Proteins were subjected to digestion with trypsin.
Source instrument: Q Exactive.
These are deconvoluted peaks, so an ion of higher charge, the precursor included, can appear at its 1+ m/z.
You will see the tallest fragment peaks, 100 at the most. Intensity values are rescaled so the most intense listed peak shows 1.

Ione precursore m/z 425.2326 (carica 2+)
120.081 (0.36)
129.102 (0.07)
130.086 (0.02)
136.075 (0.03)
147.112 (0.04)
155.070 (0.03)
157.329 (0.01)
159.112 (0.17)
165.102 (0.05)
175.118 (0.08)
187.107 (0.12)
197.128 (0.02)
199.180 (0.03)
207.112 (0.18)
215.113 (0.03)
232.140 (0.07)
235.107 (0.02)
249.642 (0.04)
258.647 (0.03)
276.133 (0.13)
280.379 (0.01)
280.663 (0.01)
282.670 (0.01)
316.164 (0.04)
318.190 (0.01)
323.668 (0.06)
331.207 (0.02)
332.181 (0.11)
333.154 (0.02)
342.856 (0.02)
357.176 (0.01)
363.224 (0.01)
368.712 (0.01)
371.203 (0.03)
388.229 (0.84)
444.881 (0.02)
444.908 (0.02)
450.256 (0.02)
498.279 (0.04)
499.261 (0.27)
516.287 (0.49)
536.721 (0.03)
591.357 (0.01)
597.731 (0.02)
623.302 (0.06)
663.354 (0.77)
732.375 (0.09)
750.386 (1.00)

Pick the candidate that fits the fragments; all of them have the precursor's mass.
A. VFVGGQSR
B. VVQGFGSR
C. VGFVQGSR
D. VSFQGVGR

D
Number of matched b and y ions: 2 for A, 2 for B, 2 for C and 10 for D.

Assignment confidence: 99%
Fragment annotation: 750.386 -> y7, 388.229 -> y4, 663.354 -> y6, 516.287 -> y5, 120.081 -> Imm-F, 499.261 -> y5-NH3, 207.112 -> int SF-CO, 159.112 -> a2, 276.133 -> int FQ, 187.107 -> b2, 332.181 -> y6²⁺, 732.375 -> y7-H2O, 175.118 -> y1, 232.140 -> y2, 323.668 -> y6-NH3²⁺, 316.164 -> b3-H2O, 258.647 -> y5²⁺, 215.113 -> y2-NH3, 371.203 -> y4-NH3, 235.107 -> int SF, 331.207 -> y3, 333.154 -> int FQG